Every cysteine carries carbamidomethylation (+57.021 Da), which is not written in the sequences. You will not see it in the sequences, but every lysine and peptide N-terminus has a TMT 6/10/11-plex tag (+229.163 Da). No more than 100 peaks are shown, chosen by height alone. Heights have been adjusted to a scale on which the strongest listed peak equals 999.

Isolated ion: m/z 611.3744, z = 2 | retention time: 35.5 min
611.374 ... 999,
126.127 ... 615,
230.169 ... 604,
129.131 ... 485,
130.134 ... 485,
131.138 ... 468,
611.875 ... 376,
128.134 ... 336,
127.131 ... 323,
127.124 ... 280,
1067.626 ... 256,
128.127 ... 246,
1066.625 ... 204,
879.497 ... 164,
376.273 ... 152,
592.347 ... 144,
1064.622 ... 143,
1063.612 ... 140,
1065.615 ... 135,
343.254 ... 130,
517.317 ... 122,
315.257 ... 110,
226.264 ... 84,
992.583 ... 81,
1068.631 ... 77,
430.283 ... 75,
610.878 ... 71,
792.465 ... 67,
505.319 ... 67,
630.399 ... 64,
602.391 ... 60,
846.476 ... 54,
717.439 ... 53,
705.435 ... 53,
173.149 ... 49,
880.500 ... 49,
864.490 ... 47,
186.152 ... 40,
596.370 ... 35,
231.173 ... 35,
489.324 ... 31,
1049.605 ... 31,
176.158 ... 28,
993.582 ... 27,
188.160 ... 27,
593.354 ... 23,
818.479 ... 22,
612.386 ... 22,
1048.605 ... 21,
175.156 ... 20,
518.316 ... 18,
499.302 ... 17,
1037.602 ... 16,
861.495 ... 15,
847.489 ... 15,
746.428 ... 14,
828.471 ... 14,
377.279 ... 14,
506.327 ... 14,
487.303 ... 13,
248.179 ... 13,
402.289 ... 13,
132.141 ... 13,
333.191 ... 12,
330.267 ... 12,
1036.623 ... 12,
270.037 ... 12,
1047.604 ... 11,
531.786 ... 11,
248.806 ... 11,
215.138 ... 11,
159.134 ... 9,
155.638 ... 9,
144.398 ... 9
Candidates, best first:
- LSSISEK (doubtful, 35%)
- LSSLSEK (doubtful, 30%)
- ISSLSEK (doubtful, 30%)
Mass alone cannot separate the I and L versions.
Matched peaks for the first candidate: 126.127: tag reporter, 127.124: tag reporter, 127.131: tag reporter, 128.127: tag reporter, 128.134: tag reporter, 129.131: tag reporter, 130.134: tag reporter, 131.138: tag reporter, 132.141: tag reporter isotope, 230.169: intact tag, 231.173: intact tag isotope, 315.257: a1, 343.254: b1, 376.273: y1, 377.279: y1 isotope, 402.289: a2, 430.283: b2, 487.303: y2-H2O, 489.324: a3, 499.302: b3-H2O, 505.319: y2, 517.317: b3, 518.316: b3 isotope, 592.347: y3, 593.354: y3 isotope, 611.374: p++, 611.875: p++ isotope, 630.399: b4, 705.435: y4, 717.439: b5, 792.465: y5, 818.479: a6, 828.471: b6-H2O, 846.476: b6, 861.495: y6-H2O, 879.497: y6, 880.500: y6 isotope

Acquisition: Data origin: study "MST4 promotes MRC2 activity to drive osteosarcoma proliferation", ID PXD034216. Organism(s): Homo sapiens. The proteins underwent trypsin digestion. Peptides were fragmented with HCD and the spectra were recorded on Orbitrap Fusion.